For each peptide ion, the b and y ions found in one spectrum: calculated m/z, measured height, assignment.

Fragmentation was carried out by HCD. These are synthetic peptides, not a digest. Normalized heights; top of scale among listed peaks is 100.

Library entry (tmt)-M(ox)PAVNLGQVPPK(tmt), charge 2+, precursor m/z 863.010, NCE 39
376.28 63% [y1]
377.21 18% [b1]
473.33 27% [y2]
545.30 4% [b3]
570.38 100% [y3]
644.36 3% [b4]
669.45 7% [y4]
758.41 4% [b5]
854.53 4% [y6]
928.51 2% [b7]
967.61 1% [y7]
1056.57 2% [b8]
1155.64 1% [b9]

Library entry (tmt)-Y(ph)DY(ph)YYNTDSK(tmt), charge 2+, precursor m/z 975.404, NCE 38
376.28 33% [y1]
463.31 100% [y2]
473.20 24% [b1]
578.33 15% [y3]
588.23 54% [b2]
679.38 17% [y4]
793.43 18% [y5]
831.26 15% [b3]
956.49 14% [y6]
994.32 12% [b4]
1119.55 8% [y7]
1157.38 8% [b5]
1271.43 7% [b6]
1362.58 5% [y8]
1477.61 5% [y9]
1487.50 11% [b8]

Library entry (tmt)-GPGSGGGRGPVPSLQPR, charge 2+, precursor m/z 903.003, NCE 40
175.12 64% [y1]
272.17 100% [y2]
287.19 36% [b1]
400.23 8% [y3]
441.27 8% [b3]
513.31 5% [y4]
528.30 14% [b4]
554.81 9% [b11 2+]
582.34 4% [y11 2+]
585.32 5% [b5]
639.36 5% [y13 2+]
642.34 9% [b6]
646.85 18% [b13 2+]
697.40 28% [y6]
699.36 12% [b7]
703.39 11% [b14 2+]
759.91 8% [y16 2+]
767.42 40% [b15 2+]
815.95 6% [b16 2+]
855.46 20% [b8]
893.52 18% [y8]
950.54 39% [y9]
1108.61 8% [b11]
1405.77 9% [b14]
1533.83 9% [b15]
1630.89 16% [b16]

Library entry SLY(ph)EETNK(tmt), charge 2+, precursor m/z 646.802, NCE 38
201.12 62% [b2]
376.28 62% [y1]
444.15 67% [b3]
490.32 74% [y2]
573.20 12% [b4]
591.37 100% [y3]
603.29 2% [y7 2+]
720.41 58% [y4]
849.45 42% [y5]
1092.48 23% [y6]

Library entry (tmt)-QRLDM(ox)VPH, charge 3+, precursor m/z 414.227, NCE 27
156.08 54% [y1]
253.13 60% [y2]
257.67 5% [b2 2+]
358.23 13% [b1]
371.72 95% [b4 2+]
445.24 100% [b5 2+]
494.78 98% [b6 2+]
499.23 5% [y4]
543.30 20% [b7 2+]
614.26 4% [y5]

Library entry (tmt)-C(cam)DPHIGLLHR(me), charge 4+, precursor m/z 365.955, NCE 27
163.60 12% [y2 2+]
189.13 14% [y1]
220.14 6% [y3 2+]
276.68 3% [y4 2+]
287.18 13% [y7 3+]
305.20 7% [y5 2+]
319.53 47% [y8 3+]
326.19 43% [y2]
361.74 8% [y6 2+]
370.17 10% [b4 2+]
390.20 7% [b1]
426.72 3% [b5 2+]
430.27 22% [y7 2+]
439.28 15% [y3]
455.23 15% [b6 2+]
505.23 100% [b2]
511.77 3% [b7 2+]
552.36 3% [y4]
602.28 4% [b3]
609.38 23% [y5]
722.47 5% [y6]
739.34 2% [b4]

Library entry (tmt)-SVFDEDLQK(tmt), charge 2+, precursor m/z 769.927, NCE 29
317.20 25% [b1]
376.28 35% [y1]
416.27 37% [b2]
504.33 19% [y2]
563.34 19% [b3]
617.42 100% [y3]
678.37 80% [b4]
732.45 21% [y4]
807.41 16% [b5]
861.49 72% [y5]
922.44 88% [b6]
976.51 20% [y6]
1035.52 14% [b7]
1123.58 31% [y7]
1163.58 20% [b8]
1222.65 16% [y8]

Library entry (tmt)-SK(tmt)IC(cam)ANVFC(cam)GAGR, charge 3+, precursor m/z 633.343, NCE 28
175.12 40% [y1]
232.14 4% [y2]
317.20 6% [b1]
337.73 16% [b2 2+]
360.20 13% [y4]
394.28 15% [b3 2+]
474.29 35% [b4 2+]
509.81 14% [b5 2+]
520.23 18% [y5]
566.83 100% [b6 2+]
616.37 58% [b7 2+]
667.30 39% [y6]
689.90 27% [b8 2+]
766.37 12% [y7]
769.91 13% [b9 2+]
798.43 17% [b10 2+]
833.94 8% [b11 2+]
862.45 29% [b12 2+]
880.41 18% [y8]
951.45 16% [y9]
1111.48 22% [y10]
1132.65 9% [b6]
1224.56 12% [y11]
1231.72 4% [b7]